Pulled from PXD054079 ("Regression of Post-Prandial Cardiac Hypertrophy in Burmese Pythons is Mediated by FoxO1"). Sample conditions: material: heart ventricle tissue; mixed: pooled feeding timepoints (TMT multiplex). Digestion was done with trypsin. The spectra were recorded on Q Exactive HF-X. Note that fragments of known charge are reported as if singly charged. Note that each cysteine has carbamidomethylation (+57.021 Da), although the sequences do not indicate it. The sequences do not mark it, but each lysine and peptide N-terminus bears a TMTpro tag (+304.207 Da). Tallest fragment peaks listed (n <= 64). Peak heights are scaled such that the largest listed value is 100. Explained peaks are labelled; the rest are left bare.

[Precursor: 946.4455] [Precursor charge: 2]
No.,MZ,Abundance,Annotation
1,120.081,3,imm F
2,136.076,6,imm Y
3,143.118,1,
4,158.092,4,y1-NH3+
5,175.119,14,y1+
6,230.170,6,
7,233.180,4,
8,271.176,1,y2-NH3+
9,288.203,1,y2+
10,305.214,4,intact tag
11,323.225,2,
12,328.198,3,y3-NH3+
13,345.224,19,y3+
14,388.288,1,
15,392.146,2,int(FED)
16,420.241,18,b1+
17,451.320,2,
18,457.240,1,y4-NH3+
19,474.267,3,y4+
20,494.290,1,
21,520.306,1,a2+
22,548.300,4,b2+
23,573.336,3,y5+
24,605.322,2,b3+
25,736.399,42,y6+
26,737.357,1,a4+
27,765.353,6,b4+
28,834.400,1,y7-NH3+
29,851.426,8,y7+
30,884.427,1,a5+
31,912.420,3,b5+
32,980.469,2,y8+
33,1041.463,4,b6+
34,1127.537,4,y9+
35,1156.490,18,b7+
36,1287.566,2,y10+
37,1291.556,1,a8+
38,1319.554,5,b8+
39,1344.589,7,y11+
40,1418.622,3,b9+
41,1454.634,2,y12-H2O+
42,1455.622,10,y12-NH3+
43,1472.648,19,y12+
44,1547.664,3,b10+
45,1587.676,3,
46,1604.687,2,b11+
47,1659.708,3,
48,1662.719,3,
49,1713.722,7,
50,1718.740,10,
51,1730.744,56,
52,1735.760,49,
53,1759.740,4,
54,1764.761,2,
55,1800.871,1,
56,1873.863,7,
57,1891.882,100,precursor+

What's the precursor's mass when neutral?
1890.876 Da, found by subtracting 1.00728 from the m/z and multiplying the difference by 2.

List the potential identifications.
DQGCFEDYVEGLR
Confidence: secure, 99%

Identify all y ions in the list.
y1, y2, y3, y4, y5, y6, y7, y8, y9, y10, y11 and y12.

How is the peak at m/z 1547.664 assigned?
The identity of the m/z 1547.664 peak is b10+: the first 10 residues (DQGCFEDYVE), charge 1+.